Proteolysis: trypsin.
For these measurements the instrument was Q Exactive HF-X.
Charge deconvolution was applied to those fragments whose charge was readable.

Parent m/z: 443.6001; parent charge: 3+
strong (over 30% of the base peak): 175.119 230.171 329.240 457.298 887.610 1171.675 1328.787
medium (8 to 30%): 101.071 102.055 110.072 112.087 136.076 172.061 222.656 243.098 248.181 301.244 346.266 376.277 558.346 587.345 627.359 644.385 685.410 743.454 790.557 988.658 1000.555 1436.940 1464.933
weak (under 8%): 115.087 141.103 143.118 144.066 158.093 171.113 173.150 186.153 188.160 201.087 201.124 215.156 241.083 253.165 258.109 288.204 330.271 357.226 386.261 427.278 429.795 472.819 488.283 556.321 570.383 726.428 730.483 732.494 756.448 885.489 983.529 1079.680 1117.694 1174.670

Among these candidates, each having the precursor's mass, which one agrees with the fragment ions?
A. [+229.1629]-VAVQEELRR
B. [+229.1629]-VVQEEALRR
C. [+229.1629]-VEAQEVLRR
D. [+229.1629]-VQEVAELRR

D: [+229.1629]-VQEVAELRR. Looking at matched b and y ions, we get 6 for A, 7 for B, 5 for C and 10 for D.

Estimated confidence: secure, 99%
Ions assigned: 175.119: y1 | 222.656: y3^2 | 644.385: y5 | 743.454: y6 | 1000.555: y8 | 329.240: b1 | 457.298: b2 | 685.410: b4 | 756.448: b5 | 885.489: b6 | 158.093: y1-NH3 | 427.278: y3-NH3 | 556.321: y4-NH3 | 627.359: y5-NH3 | 726.428: y6-NH3 | 983.529: y8-NH3 | 301.244: a1 | 558.346: a3 | 1328.787: precursor | 101.071: immonium Q | 102.055: immonium E | 112.087: immonium R-NH3 | 230.171: tag ion